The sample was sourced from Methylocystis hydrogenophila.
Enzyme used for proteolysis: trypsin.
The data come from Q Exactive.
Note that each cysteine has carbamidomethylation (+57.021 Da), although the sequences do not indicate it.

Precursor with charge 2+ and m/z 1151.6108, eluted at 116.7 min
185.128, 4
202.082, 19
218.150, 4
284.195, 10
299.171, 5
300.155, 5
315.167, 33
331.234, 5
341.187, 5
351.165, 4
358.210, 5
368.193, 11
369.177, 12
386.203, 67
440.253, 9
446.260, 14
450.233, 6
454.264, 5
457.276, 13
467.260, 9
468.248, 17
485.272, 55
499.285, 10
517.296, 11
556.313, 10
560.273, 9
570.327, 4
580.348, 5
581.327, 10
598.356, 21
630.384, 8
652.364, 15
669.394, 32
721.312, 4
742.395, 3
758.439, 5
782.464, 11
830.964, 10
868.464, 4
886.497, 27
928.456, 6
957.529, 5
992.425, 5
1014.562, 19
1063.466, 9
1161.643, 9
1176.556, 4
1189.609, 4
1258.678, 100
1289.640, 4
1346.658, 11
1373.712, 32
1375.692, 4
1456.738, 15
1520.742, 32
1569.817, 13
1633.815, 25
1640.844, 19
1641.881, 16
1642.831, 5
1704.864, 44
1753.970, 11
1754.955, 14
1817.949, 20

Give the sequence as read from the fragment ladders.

Neutral precursor mass: 2301.207 Da, from m/z 1151.6108 at charge 2+.

The y-ion series, read from the C-terminus, with a start of 19.018 (water plus a proton):
y2 218.150: +199.132 = a gap, perhaps A + K
y3 331.234: +113.084 = L/I
y4 446.260: +115.026 = D
y5 517.296: +71.036 = A
y6 630.384: +113.088 = L/I
y7 758.439: +128.055 = Q
y 886.497: +128.058 = a gap, perhaps Q, or A + G
y 957.529: +71.032 = A
y 1014.562: +57.033 = G
y 1258.678: +244.116 = a gap, perhaps F + P, or L/I + M
y 1373.712: +115.034 = D
y 1520.742: +147.030 = M(+15.99)
y 1633.815: +113.073 = L/I
y 1704.864: +71.049 = A
y 1817.949: +113.085 = L/I
End of the y ladder to MH+: 484.27 = a gap (residues unknown)

b ladder, starting at 1.007 for a proton, read from the N-terminus:
b2 202.082: +201.075 = a gap, perhaps N + S
b3 315.167: +113.085 = L/I
b4 386.203: +71.036 = A
b5 485.272: +99.069 = V
b6 598.356: +113.084 = L/I
b7 669.394: +71.038 = A

So far the sequence reads [201.075 Da]LAVLALM(ox)D[244.116 Da]GA[128.058 Da]QLADL[199.132 Da], with masses in place of the unread parts. Any L could be I.

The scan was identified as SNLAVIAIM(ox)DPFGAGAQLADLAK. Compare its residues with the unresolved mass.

201.075 Da is SN, whose residues add up to 201.075.
244.116 Da is PF, whose residues add up to 244.121.
128.058 Da is GA, whose residues add up to 128.059.
199.132 Da is AK, whose residues add up to 199.132.
The whole peptide comes to 2301.204 Da, against 2301.207 measured.

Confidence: confident
Fragment matches:
185.128: LA internal
202.082: b2
218.150: y2
284.195: LAV internal
299.171: NLA internal
300.155: LAD internal
315.167: b3
331.234: y3
358.210: a4
368.193: b4-H2O
369.177: b4-NH3
386.203: b4
446.260: y4
457.276: a5
467.260: b5-H2O
468.248: b5-NH3
485.272: b5
499.285: y5-H2O
517.296: y5
580.348: b6-H2O
598.356: b6
630.384: y6
652.364: b7-NH3
669.394: b7
758.439: y7
886.497: y9
957.529: y10
1014.562: y11
1258.678: y13
1373.712: y14
1456.738: y15-CH4SO
1520.742: y15
1569.817: y16-CH4SO
1633.815: y16
1704.864: y17
1817.949: y18